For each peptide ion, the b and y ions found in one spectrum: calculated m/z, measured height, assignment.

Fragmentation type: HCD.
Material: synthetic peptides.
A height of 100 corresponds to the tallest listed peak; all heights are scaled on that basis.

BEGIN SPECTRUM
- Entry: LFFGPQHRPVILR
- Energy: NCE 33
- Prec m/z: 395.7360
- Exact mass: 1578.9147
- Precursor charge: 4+
|| Peak || ProductMz || I(rel) || label ||
|| 1 || 586.85 || 100 || y10++ ||
|| 2 || 558.34 || 30 || y9++ ||
|| 3 || 445.79 || 29 || y7++ ||
|| 4 || 597.41 || 29 || y5 ||
|| 5 || 175.12 || 29 || y1 ||
|| 6 || 660.39 || 28 || y11++ ||
|| 7 || 509.82 || 20 || y8++ ||
|| 8 || 372.56 || 13 || y9+++ ||
|| 9 || 391.57 || 10 || y10+++ ||
|| 10 || 377.26 || 6 || y6++ ||
|| 11 || 401.29 || 6 || y3 ||
|| 12 || 288.20 || 5 || y2 ||
|| 13 || 299.21 || 3 || y5++ ||
|| 14 || 261.16 || 3 || b2 ||
|| 15 || 500.36 || 2 || y4 ||
|| 16 || 440.59 || 1 || y11+++ ||
END SPECTRUM

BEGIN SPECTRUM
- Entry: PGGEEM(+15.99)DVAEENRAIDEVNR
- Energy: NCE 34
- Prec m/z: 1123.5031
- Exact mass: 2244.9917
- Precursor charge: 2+
|| Peak || ProductMz || I(rel) || label ||
|| 1 || 289.16 || 100 || y2 ||
|| 2 || 175.12 || 76 || y1 ||
|| 3 || 470.19 || 44 || b5 ||
|| 4 || 1215.61 || 41 || y10 ||
|| 5 || 388.23 || 37 || y3 ||
|| 6 || 517.27 || 28 || y4 ||
END SPECTRUM

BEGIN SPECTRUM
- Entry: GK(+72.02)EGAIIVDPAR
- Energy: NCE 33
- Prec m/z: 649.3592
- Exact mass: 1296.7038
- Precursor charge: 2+
|| Peak || ProductMz || I(rel) || label ||
|| 1 || 343.21 || 100 || y3 ||
|| 2 || 1040.57 || 59 || y10 ||
|| 3 || 911.53 || 55 || y9 ||
|| 4 || 258.14 || 46 || b2 ||
|| 5 || 670.39 || 43 || y6 ||
|| 6 || 783.47 || 32 || y7 ||
|| 7 || 557.30 || 19 || y5 ||
|| 8 || 387.19 || 14 || b3 ||
|| 9 || 854.51 || 12 || y8 ||
|| 10 || 175.12 || 11 || y1 ||
|| 11 || 458.24 || 11 || y4 ||
|| 12 || 515.25 || 10 || b5 ||
|| 13 || 628.33 || 5 || b6 ||
|| 14 || 444.21 || 2 || b4 ||
|| 15 || 741.41 || 1 || b7 ||
END SPECTRUM

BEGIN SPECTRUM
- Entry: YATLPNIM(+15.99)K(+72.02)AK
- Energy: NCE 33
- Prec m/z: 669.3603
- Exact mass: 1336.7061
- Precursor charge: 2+
|| Peak || ProductMz || I(rel) || label ||
|| 1 || 889.48 || 100 || y7 ||
|| 2 || 336.16 || 45 || b3 ||
|| 3 || 235.11 || 44 || b2 ||
|| 4 || 445.24 || 31 || y7++ ||
|| 5 || 792.43 || 9 || y6 ||
|| 6 || 565.30 || 9 || y4 ||
|| 7 || 418.27 || 8 || y3 ||
|| 8 || 1103.61 || 8 || y9 ||
|| 9 || 1002.57 || 7 || y8 ||
|| 10 || 678.39 || 7 || y5 ||
|| 11 || 147.11 || 4 || y1 ||
|| 12 || 218.15 || 4 || y2 ||
|| 13 || 501.79 || 3 || y8++ ||
|| 14 || 1174.65 || 2 || y10 ||
END SPECTRUM

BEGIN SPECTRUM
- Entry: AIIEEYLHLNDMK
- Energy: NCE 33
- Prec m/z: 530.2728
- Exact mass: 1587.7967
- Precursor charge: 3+
|| Peak || ProductMz || I(rel) || label ||
|| 1 || 278.15 || 100 || y2 ||
|| 2 || 757.37 || 89 || y6 ||
|| 3 || 185.13 || 62 || b2 ||
|| 4 || 147.11 || 53 || y1 ||
|| 5 || 620.31 || 45 || y5 ||
|| 6 || 870.45 || 36 || y7 ||
|| 7 || 646.30 || 34 || y10++ ||
|| 8 || 1033.51 || 32 || y8 ||
|| 9 || 702.85 || 30 || y11++ ||
|| 10 || 507.22 || 28 || y4 ||
|| 11 || 1162.56 || 26 || y9 ||
|| 12 || 581.78 || 22 || y9++ ||
|| 13 || 1291.60 || 16 || y10 ||
|| 14 || 379.19 || 14 || y6++ ||
|| 15 || 393.18 || 12 || y3 ||
|| 16 || 517.26 || 8 || y8++ ||
|| 17 || 656.33 || 5 || b11++ ||
|| 18 || 435.73 || 4 || y7++ ||
END SPECTRUM

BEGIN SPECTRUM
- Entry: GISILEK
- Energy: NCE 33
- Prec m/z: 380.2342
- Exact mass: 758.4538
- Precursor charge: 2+
|| Peak || ProductMz || I(rel) || label ||
|| 1 || 147.11 || 100 || y1 ||
|| 2 || 389.24 || 66 || y3 ||
|| 3 || 258.14 || 62 || b3 ||
|| 4 || 276.16 || 55 || y2 ||
|| 5 || 589.36 || 53 || y5 ||
|| 6 || 171.11 || 28 || b2 ||
|| 7 || 613.36 || 11 || b6 ||
|| 8 || 502.32 || 4 || y4 ||
END SPECTRUM